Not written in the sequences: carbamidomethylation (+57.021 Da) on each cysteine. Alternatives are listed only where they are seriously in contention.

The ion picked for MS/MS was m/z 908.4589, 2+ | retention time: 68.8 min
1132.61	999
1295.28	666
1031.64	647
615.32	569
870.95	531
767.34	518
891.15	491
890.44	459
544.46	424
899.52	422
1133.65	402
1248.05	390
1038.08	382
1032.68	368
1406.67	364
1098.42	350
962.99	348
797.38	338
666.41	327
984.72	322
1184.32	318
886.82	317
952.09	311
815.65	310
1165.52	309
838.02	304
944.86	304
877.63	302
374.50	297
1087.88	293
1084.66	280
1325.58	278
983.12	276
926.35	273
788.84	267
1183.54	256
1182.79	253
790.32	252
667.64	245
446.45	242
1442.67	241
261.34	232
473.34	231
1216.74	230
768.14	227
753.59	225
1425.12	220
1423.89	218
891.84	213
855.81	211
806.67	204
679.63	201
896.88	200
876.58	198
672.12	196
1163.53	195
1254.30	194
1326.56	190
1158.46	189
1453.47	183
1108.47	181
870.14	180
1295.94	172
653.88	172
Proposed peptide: FGTGGTYTSETVAAVINK, probability 0.99
Calculated monoisotopic mass: 1814.9050 Da | Intensity explained: 38% | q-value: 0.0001 | Observed mass: 1814.903 Da | Stretches of unproven order: F1-G2, T3-T6, T11-V12, N17-K18
Assigned peaks:
261.34: y2
374.50: y3
473.34: y4
544.46: y5
615.32: y6
815.65: y8
944.86: y9
1031.64: y10
1132.61: y11
1295.94: y12
806.67: y16²⁺
1442.67: b15
666.41: b7-H2O
767.34: b8-H2O
1183.54: b12-H2O
1325.58: b14-H2O
899.52: parent-H2O²⁺
768.14: b8-H2O+i
1032.68: y10+i
1133.65: y11+i
1326.56: b14-H2O+i

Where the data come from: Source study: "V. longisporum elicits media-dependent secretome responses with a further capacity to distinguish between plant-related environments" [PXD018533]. The analysed material came from Verticillium longisporum. Sample details: strain: Vl43; material: culture supernatant (exoproteome); medium: simulated xylem medium; time: 4 days in test medium after 4 days pre-culture. Digested with trypsin. Fragmentation was carried out by CID, with LTQ Orbitrap Velos as the instrument. Fragment masses are of low resolution, good to about 0.5 m/z.